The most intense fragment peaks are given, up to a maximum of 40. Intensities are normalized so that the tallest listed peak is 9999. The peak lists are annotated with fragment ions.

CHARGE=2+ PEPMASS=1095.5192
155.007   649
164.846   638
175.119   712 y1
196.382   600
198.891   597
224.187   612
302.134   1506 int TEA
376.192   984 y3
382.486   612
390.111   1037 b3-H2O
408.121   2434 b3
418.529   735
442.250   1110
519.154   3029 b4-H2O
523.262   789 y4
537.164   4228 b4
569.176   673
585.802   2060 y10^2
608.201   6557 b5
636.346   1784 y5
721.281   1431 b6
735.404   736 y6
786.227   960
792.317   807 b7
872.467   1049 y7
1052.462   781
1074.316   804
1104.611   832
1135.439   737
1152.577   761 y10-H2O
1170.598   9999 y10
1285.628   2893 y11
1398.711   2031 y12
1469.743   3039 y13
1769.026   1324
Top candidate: C[Pyro-carbamidomethyl]YTEALALDPSNHVLFSNR
Match confidence: medium
Competing matches: nothing close
Precursor neutral mass: 2189.024 Da

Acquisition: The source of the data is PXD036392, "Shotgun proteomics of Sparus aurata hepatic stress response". The sample is from Sparus aurata. Sample conditions: material: liver; trial: net handling; time: 45 days. Cleaved with trypsin. Mass spectrometer: Q Exactive.